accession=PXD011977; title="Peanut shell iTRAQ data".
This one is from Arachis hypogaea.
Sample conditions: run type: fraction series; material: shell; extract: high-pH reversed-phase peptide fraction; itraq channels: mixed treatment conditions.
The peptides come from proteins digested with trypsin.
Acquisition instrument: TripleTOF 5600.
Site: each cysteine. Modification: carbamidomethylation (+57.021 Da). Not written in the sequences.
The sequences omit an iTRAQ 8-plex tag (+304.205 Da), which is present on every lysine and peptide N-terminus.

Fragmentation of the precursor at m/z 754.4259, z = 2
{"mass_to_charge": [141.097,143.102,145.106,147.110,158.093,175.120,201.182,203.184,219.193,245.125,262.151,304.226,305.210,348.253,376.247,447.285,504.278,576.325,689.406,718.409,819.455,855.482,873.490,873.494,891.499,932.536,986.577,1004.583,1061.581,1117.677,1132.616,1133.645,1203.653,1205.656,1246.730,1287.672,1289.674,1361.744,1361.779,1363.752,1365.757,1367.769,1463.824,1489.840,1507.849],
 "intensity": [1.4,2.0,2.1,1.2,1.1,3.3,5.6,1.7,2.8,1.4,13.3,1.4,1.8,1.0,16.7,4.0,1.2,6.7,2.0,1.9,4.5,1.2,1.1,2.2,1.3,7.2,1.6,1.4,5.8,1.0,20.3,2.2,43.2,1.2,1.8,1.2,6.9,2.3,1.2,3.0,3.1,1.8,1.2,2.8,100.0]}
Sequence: AAELTTLLESR, 0.99
Modifications: only the fixed ones | Elemental formula: C58[13C]7H114N17[15N]O22 | Theoretical neutral mass: 1506.8560 Da | Share of listed intensity explained: 69% | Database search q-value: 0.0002 | Residues whose order the peaks leave open: none
Fragment annotation: 1507.849 [precursor], 1132.616 [y10], 376.247 [b1], 262.151 [y2], 932.536 [y8], 576.325 [b3], 1061.581 [y9], 819.455 [y7], 447.285 [b2], 175.120 [y1], 873.494 [b6-H2O], 689.406 [b4], 718.409 [y6], 1246.730 [b9], 305.210 [cleaved tag], 986.577 [b7-H2O], 245.125 [y2-NH3], 1004.583 [b7], 891.499 [b6], 504.278 [y4], 158.093 [y1-NH3], 1117.677 [b8], 348.253 [a1]